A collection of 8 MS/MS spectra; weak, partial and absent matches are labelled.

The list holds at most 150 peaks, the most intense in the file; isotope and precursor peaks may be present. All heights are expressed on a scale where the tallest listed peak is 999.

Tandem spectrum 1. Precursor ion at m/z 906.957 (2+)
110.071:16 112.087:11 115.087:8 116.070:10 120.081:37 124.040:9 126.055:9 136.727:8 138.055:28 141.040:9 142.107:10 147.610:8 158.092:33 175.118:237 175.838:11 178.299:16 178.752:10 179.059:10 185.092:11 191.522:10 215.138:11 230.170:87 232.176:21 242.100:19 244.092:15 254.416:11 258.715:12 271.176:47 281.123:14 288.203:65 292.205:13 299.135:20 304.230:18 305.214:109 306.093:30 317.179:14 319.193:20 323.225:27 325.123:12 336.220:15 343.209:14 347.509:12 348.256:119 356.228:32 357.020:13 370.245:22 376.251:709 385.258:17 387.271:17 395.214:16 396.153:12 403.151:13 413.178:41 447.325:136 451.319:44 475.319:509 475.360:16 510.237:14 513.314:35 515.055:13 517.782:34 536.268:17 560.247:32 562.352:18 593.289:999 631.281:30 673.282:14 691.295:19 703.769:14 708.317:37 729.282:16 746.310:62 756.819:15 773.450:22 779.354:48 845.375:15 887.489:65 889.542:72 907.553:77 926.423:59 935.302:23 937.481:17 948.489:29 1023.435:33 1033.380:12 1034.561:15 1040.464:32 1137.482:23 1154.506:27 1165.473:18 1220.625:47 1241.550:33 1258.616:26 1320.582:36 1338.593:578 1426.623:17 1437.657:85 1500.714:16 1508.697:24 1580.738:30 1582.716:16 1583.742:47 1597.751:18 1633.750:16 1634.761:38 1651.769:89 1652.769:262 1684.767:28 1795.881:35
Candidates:
1) [+304.2071]-AVPSNNFADGC[+45.9877]VLR [90%]
Neutral mass: 1811.899 Da
Peak identities: 112.09 is imm R-NH3, 120.08 is imm F, 158.09 is y1-NH3, 175.12 is y1, 185.09 is int(PS), 244.09 is int(ADG), 271.18 is y2-NH3, 281.12 is int(PSN-H2O), 288.20 is y2, 299.14 is int(PSN), 305.21 is whole tag, 306.09 is int(GC[+45.9877]V), 348.26 is a1, 370.25 is y3-NH3, 376.25 is b1, 387.27 is y3, 413.18 is int(PSNN), 447.33 is a2, 475.32 is b2, 536.27 is y4, 560.25 is int(PSNNF), 593.29 is y5, 631.28 is int(PSNNFA), 691.30 is y6-NH3, 708.32 is y6, 773.45 is b5, 779.35 is y7, 887.49 is b6, 926.42 is y8, 1023.44 is y9-NH3, 1034.56 is b7, 1040.46 is y9, 1137.48 is y10-NH3, 1154.51 is y10, 1220.63 is b9, 1241.55 is y11, 1320.58 is y12-H2O, 1338.59 is y12, 1437.66 is y13

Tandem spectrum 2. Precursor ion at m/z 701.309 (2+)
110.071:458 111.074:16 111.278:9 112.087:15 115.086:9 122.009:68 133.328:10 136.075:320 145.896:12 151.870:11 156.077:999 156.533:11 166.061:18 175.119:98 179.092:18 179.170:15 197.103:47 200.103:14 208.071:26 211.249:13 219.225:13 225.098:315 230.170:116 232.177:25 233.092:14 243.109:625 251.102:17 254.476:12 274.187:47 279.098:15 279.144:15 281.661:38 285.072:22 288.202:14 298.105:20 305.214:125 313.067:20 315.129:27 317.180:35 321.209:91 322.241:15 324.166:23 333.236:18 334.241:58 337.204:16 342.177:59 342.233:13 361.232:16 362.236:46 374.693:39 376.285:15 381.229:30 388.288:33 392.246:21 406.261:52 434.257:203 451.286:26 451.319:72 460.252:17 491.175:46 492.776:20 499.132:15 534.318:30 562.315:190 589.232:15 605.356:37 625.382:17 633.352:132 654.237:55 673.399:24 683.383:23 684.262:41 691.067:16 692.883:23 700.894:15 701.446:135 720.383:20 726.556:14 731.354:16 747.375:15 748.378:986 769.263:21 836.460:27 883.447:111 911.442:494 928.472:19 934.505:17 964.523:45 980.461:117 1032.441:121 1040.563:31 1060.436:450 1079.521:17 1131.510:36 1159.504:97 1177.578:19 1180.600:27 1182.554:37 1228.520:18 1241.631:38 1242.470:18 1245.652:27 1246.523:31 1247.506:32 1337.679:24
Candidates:
1) [+304.2071]-EQADYC[+45.9877]VSH [90%]
Protein match: Spectrin alpha chain, non-erythrocytic 1 (Sptan1, P16546)
Neutral mass: 1400.603 Da
Peak identities: 110.07 is imm H, 111.07 is imm H isotope, 136.08 is imm Y, 156.08 is y1, 200.10 is int(QA), 225.10 is y2-H2O, 243.11 is y2, 251.10 is int(DY-CO), 279.10 is int(DY), 285.07 is int(YC[+45.9877]-CO), 305.21 is whole tag, 313.07 is int(YC[+45.9877]), 315.13 is int(QAD), 324.17 is y3-H2O, 342.18 is y3, 406.26 is a1, 434.26 is b1, 491.18 is y4, 499.13 is int(ADYC[+45.9877]), 534.32 is a2, 562.32 is b2, 605.36 is a3, 633.35 is b3, 654.24 is y5, 720.38 is a4, 731.35 is b4-NH3, 748.38 is b4, 769.26 is y6, 883.45 is a5, 911.44 is b5, 1032.44 is a6, 1060.44 is b6, 1131.51 is a7, 1159.50 is b7, 1228.52 is b8-H2O

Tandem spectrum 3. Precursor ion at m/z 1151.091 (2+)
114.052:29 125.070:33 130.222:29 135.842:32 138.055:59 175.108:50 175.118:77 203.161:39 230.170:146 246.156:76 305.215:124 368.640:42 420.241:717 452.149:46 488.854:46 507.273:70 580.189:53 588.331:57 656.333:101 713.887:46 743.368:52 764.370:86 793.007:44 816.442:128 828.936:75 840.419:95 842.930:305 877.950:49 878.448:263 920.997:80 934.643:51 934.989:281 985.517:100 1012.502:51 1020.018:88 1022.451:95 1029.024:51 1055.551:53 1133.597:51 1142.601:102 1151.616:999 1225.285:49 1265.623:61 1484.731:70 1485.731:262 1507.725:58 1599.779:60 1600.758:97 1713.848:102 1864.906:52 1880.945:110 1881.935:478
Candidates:
1) [TMTpro]-DPALDTNGSLATPSPSPEAR via the M+1 peak [98%]
Molecular formula: C91[13C]7H159N25[15N]2O36
Protein match: LIM domain-binding protein 3 (Ldb3, Q9JKS4)
Neutral mass: 2300.167 Da (M+1 peak)
Peak identities: 175.12 is y1, 246.16 is y2, 305.22 is whole tag, 420.24 is b1, 588.33 is b3, 656.33 is y6, 743.37 is y7, 816.44 is b5, 840.42 is y8, 1012.50 is y10, 1484.73 is y15, 1485.73 is y15 isotope, 1599.78 is y16, 1880.95 is y19, 1881.94 is y19 isotope

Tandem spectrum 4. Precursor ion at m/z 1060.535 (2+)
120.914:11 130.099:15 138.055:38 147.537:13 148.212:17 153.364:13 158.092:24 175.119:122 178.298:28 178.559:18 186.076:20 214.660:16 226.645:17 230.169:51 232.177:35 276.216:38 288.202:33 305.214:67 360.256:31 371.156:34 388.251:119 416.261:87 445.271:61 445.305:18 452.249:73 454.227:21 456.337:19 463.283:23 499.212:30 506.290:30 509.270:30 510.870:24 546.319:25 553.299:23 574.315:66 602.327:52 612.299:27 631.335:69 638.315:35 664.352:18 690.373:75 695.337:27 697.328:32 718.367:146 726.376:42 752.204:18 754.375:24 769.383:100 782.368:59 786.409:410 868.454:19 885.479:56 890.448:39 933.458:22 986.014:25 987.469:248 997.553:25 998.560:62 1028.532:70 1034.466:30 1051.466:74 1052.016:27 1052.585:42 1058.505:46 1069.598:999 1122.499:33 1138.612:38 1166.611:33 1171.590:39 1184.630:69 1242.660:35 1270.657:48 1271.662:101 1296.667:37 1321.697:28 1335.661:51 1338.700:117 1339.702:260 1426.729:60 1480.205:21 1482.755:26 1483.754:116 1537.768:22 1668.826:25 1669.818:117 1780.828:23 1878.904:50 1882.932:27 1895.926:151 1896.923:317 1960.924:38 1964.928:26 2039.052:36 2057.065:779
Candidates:
1) [TMTpro]-M[Oxidation]GQ[Deamidated]GSPGDALVPSGEQLR [99%]
Molecular formula: C82[13C]7H147N23[15N]2O32S
Neutral mass: 2119.055 Da
Peak identities: 158.09 is y1-NH3, 175.12 is y1, 288.20 is y2, 305.21 is whole tag, 371.16 is int(Q[Deamidated]GSP), 416.26 is y3, 445.27 is b2-CH4SO, 452.25 is b1, 454.23 is int(PGDAL), 499.21 is int(PSGEQ), 509.27 is b2, 553.30 is int(PGDALV), 574.32 is b3-CH4SO, 602.33 is y5, 612.30 is int(PSGEQL), 631.34 is b4-CH4SO, 638.32 is b3, 695.34 is b4, 718.37 is b5-CH4SO, 754.38 is a5, 769.38 is y7-NH3, 782.37 is b5, 786.41 is y7, 868.45 is y8-NH3, 885.48 is y8, 987.47 is b8-CH4SO, 998.56 is y9, 1028.53 is prec-CH4SO++, 1051.47 is b8, 1052.02 is prec-NH3++, 1058.51 is b9-CH4SO, 1069.60 is y10, 1122.50 is b9, 1166.61 is y11-H2O, 1171.59 is b10-CH4SO, 1184.63 is y11, 1270.66 is b11-CH4SO, 1338.70 is y13, 1482.76 is y15, 1668.83 is y17

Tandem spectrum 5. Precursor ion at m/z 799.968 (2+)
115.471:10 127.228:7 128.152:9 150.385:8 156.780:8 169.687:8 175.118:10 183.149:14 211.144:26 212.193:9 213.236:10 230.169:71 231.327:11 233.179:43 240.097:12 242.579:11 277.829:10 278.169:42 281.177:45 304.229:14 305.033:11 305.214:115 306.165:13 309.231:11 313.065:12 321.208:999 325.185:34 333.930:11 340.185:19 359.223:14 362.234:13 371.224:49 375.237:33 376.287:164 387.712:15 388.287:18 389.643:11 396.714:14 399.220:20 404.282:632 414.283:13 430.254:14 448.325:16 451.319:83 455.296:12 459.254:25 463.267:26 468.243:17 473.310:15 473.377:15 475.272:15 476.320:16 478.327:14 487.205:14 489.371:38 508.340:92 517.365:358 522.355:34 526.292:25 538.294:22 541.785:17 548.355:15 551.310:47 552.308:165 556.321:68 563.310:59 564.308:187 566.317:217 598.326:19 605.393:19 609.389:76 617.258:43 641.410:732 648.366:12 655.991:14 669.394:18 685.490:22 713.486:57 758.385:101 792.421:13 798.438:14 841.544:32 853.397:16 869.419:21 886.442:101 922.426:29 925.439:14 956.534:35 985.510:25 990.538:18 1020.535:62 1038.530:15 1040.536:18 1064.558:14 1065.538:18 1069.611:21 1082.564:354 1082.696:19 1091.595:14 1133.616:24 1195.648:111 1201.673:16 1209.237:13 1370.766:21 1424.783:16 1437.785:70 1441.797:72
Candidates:
1) [+304.2071]-VLPVQC[+45.9877]TGK[+304.2071] [90%]
Protein match: Sodium/potassium-transporting ATPase subunit beta-1 (Atp1b1, P14094)
Neutral mass: 1597.921 Da
Peak identities: 305.21 is whole tag, 325.19 is int(PVQ), 376.29 is a1, 404.28 is b1, 451.32 is y1, 489.37 is a2, 508.34 is y2, 517.37 is b2, 541.79 is y7++, 598.33 is y8++, 609.39 is y3, 685.49 is a4, 713.49 is b4, 758.39 is y4, 841.54 is b5, 869.42 is y5-NH3, 886.44 is y5, 985.51 is y6, 990.54 is b6, 1064.56 is y7-H2O, 1065.54 is y7-NH3, 1082.56 is y7, 1091.60 is b7, 1195.65 is y8

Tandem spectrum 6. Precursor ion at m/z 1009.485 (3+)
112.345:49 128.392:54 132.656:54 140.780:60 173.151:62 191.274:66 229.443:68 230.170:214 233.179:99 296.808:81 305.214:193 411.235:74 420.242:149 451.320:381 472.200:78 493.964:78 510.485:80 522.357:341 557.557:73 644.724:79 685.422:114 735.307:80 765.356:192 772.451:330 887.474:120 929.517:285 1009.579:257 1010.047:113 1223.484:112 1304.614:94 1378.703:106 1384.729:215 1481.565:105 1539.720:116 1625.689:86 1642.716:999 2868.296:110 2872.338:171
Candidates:
1) [TMTpro]-DESEQGYREEDPEASIDSYAK[TMTpro] [90%]
Molecular formula: C116[13C]14H198N28[15N]4O50
Protein match: Carnitine O-palmitoyltransferase 1, liver isoform (Cpt1a, P97742)
Neutral mass: 3025.433 Da
Peptide ends: one end was not made by the enzyme
Peak identities: 305.21 is whole tag, 420.24 is b1, 451.32 is y1, 522.36 is y2, 685.42 is y3, 765.36 is b4, 772.45 is y4, 887.47 is y5, 1384.73 is y10, 1625.69 is b11-NH3, 1642.72 is b11

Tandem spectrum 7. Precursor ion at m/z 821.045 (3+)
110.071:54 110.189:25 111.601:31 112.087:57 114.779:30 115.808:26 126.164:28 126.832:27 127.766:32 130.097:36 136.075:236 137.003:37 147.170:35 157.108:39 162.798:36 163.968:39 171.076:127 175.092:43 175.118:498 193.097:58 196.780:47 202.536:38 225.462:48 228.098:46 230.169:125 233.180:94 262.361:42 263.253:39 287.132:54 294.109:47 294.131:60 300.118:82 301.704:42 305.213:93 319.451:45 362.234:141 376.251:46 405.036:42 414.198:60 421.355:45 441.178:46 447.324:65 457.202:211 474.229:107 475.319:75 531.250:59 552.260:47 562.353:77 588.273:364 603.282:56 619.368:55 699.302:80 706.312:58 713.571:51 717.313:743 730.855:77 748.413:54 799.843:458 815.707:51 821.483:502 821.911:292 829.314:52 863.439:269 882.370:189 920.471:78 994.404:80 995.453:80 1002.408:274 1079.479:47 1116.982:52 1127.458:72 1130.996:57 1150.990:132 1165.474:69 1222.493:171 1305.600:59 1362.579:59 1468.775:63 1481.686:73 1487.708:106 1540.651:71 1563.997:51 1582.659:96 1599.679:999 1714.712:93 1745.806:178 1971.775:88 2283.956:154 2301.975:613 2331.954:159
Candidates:
1) [TMTpro]-GISGEDGYRGYP[Oxidation]GDEGGP[Oxidation]GER [70%]
Neutral mass: 2460.113 Da
Peak identities: 112.09 is imm R-NH3, 136.08 is imm Y, 157.11 is y1-H2O, 171.08 is int(P[Oxidation]G), 175.12 is y1, 228.10 is int(GGP[Oxidation]), 287.13 is y2-NH3, 300.12 is int(P[Oxidation]GE), 305.21 is whole tag, 362.23 is b1, 447.32 is a2, 457.20 is y4-NH3, 474.23 is y4, 475.32 is b2, 531.25 is y5, 562.35 is b3, 588.27 is y6, 619.37 is b4, 699.30 is y7-H2O, 717.31 is y7, 748.41 is b5, 799.84 is y15++, 863.44 is b6, 1002.41 is y10, 1079.48 is b19++, 1165.47 is y11, 1222.49 is y12

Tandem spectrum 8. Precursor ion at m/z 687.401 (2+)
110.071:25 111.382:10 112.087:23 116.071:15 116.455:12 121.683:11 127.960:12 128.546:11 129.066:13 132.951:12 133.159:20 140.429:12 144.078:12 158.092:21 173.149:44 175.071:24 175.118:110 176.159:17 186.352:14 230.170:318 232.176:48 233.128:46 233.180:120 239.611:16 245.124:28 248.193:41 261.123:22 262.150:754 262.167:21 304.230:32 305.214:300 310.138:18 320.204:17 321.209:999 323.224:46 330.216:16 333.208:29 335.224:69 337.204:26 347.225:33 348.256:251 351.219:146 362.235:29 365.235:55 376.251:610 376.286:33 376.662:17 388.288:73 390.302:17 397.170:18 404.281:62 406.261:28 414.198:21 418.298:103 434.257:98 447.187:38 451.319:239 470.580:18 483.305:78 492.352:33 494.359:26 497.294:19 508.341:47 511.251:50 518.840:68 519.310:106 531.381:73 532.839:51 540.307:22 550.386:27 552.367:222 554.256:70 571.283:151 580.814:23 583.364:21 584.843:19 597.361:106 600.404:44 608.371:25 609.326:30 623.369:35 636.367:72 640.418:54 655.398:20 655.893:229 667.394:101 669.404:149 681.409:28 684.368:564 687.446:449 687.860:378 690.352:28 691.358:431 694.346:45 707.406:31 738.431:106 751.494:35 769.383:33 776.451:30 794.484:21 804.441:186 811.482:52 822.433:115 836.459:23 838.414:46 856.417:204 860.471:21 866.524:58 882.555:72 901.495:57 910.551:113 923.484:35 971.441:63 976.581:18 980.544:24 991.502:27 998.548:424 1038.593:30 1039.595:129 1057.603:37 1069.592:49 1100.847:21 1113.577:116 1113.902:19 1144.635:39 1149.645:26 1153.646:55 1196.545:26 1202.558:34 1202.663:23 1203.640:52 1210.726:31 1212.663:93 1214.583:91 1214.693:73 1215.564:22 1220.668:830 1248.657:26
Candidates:
1) [TMTpro]-APYAN[Deamidated]TK[TMTpro] [99%]
Molecular formula: C50[13C]14H102N10[15N]4O18
Protein match: Villin-1 (Vil1, Q62468)
Neutral mass: 1372.787 Da
Peak identities: 305.21 is whole tag, 348.26 is a1, 376.25 is b1, 447.19 is int(PYAN[Deamidated]), 451.32 is y1, 552.37 is y2, 608.37 is a3, 636.37 is b3, 667.39 is y3, 707.41 is b4, 738.43 is y4, 822.43 is b5, 901.50 is y5, 923.48 is b6, 980.54 is y6-H2O, 998.55 is y6

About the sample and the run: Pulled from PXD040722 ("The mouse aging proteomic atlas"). In terms of species, the sample is from Mus musculus. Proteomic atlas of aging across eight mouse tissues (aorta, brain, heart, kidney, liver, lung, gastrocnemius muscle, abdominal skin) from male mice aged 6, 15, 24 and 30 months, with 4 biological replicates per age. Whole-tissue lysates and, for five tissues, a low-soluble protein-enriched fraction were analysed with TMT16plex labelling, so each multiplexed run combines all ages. Peptides were generated by digestion with trypsin. Instrument for these spectra: Orbitrap Fusion Lumos.